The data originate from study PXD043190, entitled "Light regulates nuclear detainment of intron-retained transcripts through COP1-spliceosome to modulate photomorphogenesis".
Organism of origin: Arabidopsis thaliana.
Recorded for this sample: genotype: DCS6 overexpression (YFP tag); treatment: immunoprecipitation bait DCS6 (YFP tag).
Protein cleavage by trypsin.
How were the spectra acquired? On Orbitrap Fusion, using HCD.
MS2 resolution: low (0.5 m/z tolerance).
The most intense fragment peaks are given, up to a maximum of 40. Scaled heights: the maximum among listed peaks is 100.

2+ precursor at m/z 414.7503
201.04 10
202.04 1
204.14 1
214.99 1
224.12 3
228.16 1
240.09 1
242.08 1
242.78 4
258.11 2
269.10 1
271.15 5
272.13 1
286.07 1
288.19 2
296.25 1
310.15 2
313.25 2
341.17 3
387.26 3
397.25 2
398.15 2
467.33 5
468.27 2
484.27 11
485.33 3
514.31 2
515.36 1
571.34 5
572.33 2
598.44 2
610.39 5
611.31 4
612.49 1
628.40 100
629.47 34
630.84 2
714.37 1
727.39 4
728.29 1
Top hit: TVGSPVIR [0.99]
Modifications: none | Mass error: -0.5 ppm | Explained intensity: 81% | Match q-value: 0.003 | Observed mass: 827.486 Da | Specificity: one end was not made by the enzyme | Order not fixed by the main ion series: V6-R8
Assigned peaks:
- 387.26: y3
- 484.27: y4
- 242.78: y4^2
- 571.34: y5
- 628.40: y6
- 727.39: y7
- 201.04: b2
- 271.15: y2-NH3
- 467.33: y4-NH3
- 610.39: y6-H2O
- 468.27: y4-NH3 iso1
- 485.33: y4 iso1
- 572.33: y5 iso1
- 629.47: y6 iso1
- 728.29: y7 iso1